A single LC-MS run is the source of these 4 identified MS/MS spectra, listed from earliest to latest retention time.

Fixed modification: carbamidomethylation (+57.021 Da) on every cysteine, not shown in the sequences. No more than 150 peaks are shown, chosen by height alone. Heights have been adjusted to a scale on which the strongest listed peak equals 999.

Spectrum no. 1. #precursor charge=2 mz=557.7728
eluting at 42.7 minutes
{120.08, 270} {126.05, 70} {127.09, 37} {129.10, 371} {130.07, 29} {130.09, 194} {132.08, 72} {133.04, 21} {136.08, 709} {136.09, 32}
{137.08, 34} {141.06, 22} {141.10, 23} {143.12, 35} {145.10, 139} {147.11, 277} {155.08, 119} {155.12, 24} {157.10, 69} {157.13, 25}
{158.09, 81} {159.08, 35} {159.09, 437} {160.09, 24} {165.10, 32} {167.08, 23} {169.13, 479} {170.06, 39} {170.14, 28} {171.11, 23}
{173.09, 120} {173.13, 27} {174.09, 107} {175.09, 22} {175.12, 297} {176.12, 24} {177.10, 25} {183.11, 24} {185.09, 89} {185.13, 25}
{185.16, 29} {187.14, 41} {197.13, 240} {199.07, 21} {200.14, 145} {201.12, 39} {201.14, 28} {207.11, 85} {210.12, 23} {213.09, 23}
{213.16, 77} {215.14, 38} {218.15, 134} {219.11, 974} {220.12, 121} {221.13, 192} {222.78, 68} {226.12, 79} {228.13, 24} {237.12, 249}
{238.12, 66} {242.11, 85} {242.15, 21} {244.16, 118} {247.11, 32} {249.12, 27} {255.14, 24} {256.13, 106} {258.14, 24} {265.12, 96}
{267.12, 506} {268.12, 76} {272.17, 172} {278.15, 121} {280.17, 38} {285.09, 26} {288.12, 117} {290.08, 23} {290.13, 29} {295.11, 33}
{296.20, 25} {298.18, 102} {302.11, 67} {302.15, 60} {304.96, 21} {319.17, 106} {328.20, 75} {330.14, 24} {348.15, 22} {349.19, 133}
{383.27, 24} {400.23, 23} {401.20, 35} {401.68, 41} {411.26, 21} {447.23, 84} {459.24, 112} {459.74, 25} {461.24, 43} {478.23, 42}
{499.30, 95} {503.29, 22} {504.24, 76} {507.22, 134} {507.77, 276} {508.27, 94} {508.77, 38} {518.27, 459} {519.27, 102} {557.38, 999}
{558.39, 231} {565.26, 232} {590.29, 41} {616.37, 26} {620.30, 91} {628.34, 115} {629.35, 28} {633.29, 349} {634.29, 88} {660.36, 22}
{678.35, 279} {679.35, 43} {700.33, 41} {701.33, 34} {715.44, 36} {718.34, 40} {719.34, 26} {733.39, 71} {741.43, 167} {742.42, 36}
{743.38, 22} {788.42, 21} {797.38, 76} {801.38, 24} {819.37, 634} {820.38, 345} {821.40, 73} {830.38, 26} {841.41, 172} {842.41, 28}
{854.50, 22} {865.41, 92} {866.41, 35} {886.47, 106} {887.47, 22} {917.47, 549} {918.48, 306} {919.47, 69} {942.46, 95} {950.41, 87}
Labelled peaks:
136.08	immonium Y
129.10	y1-H2O
678.35	y6
147.11	y1
565.26	y5
130.09	y1-NH3
841.41	y7
145.10	a2
349.19	y3
278.15	y2
173.09	b2
155.08	b2-H2O
256.13	b3-H2O
942.46	y8
679.35	y6 13C
478.23	y4
137.08	immonium Y 13C
842.41	y7 13C
What it could be:
#1 ATTYLSEAMK - 0.99
Species: Mus musculus
Probably mixed in: YMWDAQSGR (2+), giving y1 175.12, b2 295.11, y3 319.17, y4 447.23, y5 518.27, y6 633.29, y7 819.37, y8 950.41

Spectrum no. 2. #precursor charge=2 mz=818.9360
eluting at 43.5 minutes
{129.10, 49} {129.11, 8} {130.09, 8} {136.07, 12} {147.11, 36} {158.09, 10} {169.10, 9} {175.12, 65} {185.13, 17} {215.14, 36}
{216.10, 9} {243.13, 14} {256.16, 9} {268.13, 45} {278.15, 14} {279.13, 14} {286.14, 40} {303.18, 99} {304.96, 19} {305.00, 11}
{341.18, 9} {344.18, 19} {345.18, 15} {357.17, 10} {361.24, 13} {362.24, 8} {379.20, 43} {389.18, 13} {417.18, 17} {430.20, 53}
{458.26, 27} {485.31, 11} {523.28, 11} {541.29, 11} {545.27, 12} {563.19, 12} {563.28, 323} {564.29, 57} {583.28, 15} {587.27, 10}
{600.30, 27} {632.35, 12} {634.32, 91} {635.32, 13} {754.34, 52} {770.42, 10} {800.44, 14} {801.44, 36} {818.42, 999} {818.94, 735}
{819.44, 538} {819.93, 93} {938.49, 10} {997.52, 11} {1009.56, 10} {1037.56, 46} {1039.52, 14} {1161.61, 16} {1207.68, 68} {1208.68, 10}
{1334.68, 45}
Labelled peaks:
818.94	prec²⁺
819.44	prec²⁺ 13C
303.18	y2
819.93	prec²⁺ 13C2
1207.68	y12
175.12	y1
430.20	b4
1037.56	b11
1334.68	b14
600.30	y5
583.28	y5-NH3
997.52	y10
770.42	y7
158.09	y1-NH3
1208.68	y12 13C
938.49	b10
129.11	immonium R
What it could be:
#1 SGERPLGGLAVPAEQR - 0.90
Species: Mus musculus

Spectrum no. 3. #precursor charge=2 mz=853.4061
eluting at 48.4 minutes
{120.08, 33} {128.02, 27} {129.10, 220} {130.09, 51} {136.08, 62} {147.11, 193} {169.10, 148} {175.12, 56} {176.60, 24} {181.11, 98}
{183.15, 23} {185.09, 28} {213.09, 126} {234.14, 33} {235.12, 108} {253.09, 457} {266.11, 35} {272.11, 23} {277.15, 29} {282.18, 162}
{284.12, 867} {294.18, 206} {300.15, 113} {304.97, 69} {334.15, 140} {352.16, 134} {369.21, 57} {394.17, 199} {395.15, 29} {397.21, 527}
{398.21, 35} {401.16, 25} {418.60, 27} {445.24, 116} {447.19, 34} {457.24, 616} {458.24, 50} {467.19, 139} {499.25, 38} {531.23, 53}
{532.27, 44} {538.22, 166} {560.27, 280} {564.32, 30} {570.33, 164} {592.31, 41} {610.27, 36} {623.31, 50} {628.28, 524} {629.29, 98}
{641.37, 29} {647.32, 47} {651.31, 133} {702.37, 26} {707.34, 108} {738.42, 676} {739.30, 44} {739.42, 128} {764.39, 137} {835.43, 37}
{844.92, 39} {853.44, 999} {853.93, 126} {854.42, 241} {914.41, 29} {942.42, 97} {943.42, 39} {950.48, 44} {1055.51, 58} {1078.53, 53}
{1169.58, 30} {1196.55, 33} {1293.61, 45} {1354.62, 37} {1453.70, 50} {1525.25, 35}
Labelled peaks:
628.28	y5
253.09	b2
129.10	y1-H2O
394.17	y3
147.11	y1
538.22	b5
334.15	b3-H2O
467.19	b4
764.39	b7
352.16	b3
651.31	b6
300.15	int DAL
629.29	y5 13C
942.42	y7
1055.51	y8
1078.53	b9
531.23	y4
130.09	y1-NH3
623.31	a6
950.48	b8
943.42	y7 13C
610.27	y5-H2O
234.14	y2
395.15	int PHC
What it could be:
#1 HDVDALLWQPHCSK - 0.99
Species: Mus musculus

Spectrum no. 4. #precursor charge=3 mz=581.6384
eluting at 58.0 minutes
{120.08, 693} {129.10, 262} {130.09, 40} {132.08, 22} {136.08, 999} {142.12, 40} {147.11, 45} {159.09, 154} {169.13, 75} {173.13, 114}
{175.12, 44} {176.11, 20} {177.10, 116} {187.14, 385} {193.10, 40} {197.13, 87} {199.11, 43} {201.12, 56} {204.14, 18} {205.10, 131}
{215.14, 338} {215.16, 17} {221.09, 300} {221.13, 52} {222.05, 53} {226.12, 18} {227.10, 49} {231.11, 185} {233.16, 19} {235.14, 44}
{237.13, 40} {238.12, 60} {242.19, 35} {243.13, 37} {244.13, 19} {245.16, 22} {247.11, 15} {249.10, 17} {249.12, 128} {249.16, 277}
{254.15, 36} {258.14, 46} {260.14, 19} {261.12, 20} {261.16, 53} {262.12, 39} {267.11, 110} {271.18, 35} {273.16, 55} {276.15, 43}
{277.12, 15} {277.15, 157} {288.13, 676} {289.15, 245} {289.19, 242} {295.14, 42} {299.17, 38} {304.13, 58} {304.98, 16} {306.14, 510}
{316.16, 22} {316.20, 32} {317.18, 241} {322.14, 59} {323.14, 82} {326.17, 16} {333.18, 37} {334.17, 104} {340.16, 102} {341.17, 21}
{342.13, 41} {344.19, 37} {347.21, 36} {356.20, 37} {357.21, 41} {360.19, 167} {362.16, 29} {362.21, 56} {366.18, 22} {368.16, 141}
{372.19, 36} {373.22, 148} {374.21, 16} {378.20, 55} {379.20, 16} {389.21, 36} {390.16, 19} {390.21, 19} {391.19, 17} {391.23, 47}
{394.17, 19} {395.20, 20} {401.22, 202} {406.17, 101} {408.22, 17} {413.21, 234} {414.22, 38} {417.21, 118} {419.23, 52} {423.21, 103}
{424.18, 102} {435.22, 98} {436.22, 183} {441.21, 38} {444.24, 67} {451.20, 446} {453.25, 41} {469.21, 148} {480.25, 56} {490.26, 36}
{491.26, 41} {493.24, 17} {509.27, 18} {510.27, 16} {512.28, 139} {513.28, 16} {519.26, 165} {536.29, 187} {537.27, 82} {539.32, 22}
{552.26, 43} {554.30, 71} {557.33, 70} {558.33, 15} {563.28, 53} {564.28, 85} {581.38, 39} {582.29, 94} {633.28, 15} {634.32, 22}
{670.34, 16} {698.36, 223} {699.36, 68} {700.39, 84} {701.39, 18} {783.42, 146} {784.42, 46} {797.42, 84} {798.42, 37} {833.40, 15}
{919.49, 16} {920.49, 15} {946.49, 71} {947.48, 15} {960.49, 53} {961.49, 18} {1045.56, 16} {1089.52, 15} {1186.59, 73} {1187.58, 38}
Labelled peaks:
136.08	immonium Y
129.10	y1-H2O
413.21	y3
698.36	y5
159.09	immonium W
783.42	b7
512.28	y4
173.13	a2
423.21	int WVH
797.42	y6
1186.59	y9
946.49	b8
557.33	b5
699.36	y5 13C
444.24	int SLKD
201.12	b2
960.49	y7
258.14	y2-H2O
784.42	b7 13C
147.11	y1
276.15	y2
552.26	int WVHE
342.13	int DPE
357.21	int LKD
130.09	y1-NH3
414.22	y3 13C
798.42	y6 13C
539.32	b5-H2O
366.18	int VHE
341.17	y5-NH3²⁺
395.20	y3-H2O
390.21	y6-H2O²⁺
961.49	y7 13C
513.28	y4 13C
1045.56	b9
558.33	b5 13C
1089.52	y8
What it could be:
#1 LSLKDPEYVWVHEK - 0.99
Species: Mus musculus

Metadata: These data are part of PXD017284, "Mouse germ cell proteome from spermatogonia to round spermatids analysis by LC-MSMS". The sample is from Mus musculus. Experimental condition: material: male germ cells; fraction: fraction 2. The sample was digested using trypsin. How were the spectra acquired? On Q Exactive HF, using HCD.